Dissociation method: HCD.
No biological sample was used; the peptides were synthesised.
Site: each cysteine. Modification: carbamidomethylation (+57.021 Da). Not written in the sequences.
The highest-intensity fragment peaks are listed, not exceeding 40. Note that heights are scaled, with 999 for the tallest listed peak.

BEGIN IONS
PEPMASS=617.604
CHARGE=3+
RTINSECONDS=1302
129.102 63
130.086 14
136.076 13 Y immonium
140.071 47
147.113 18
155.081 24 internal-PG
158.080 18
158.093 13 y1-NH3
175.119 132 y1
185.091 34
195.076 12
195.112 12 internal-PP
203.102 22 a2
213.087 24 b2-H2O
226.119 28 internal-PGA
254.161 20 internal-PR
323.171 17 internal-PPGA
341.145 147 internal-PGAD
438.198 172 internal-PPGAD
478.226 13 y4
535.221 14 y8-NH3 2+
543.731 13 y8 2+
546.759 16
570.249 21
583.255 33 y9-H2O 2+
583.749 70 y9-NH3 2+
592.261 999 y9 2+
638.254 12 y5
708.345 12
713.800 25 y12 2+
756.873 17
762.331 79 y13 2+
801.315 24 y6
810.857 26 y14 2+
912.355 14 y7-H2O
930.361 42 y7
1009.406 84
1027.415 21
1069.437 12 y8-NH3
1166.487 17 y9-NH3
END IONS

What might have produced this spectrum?
* ETPPGADPREYCTSDR (99%)

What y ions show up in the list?
y1, y4, y5, y6, y7, y8, y9, y12, y13 and y14.

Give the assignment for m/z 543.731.
Ion: y8 2+. m/z: 543.731. Corresponds to the last 8 residues (REYCTSDR), charge 2+.